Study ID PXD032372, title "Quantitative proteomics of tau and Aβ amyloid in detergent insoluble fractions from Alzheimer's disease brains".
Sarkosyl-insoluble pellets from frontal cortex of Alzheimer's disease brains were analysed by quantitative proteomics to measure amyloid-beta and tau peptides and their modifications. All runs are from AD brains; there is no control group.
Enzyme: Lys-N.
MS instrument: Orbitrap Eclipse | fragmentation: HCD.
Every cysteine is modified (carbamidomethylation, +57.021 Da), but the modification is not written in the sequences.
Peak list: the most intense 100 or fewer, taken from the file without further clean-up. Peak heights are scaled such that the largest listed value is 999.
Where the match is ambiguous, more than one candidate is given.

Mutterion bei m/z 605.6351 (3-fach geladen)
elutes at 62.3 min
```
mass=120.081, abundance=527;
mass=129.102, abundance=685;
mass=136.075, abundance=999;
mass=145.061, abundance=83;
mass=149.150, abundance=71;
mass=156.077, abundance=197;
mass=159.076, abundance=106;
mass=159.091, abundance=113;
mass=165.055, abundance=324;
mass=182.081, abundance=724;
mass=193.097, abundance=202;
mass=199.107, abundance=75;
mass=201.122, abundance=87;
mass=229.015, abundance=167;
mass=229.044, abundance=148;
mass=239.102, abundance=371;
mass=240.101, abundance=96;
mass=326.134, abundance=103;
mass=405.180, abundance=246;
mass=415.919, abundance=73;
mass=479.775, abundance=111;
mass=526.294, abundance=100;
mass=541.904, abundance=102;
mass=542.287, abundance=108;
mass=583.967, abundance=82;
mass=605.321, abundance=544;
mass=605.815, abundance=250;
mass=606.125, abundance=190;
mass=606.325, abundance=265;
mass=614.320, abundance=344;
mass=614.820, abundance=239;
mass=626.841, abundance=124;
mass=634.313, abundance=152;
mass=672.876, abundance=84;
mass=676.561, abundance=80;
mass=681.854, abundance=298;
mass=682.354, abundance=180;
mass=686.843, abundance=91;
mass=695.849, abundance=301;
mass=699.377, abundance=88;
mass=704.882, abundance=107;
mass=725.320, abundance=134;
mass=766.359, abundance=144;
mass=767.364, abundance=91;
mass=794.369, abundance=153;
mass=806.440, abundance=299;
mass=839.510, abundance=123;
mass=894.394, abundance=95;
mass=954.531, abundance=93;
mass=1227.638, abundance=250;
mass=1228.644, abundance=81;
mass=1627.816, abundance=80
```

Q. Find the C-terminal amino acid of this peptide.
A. Tyrosine, written Y.

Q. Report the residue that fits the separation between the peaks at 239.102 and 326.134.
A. The residue matching the gap of 87.032 is serine (S), residue mass 87.032.

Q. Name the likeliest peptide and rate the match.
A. KAGRVDLVDESGYVSGY (99%)

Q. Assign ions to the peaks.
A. 120.081 (b3-H2O^2), 136.075 (immonium Y), 145.061 (internal SG), 182.081 (y1), 239.102 (y2), 326.134 (y3), 542.287 (b10^2), 614.320 (b12^2), 614.820 (b12^2+i), 686.843 (b13-H2O^2), 695.849 (b13^2), 839.510 (b8), 954.531 (b9), 1227.638 (b12), 1228.644 (b12+i)

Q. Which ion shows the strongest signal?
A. m/z 136.075 = immonium Y; the immonium ion of tyrosine.

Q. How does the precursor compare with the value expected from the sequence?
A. Since the calculated m/z is 605.6355, the error works out to -0.6 ppm.

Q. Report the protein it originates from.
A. Tubulin polymerization-promoting protein (TPPP, O94811), residues 189 to 205.

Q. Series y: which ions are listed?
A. y1, y2 and y3.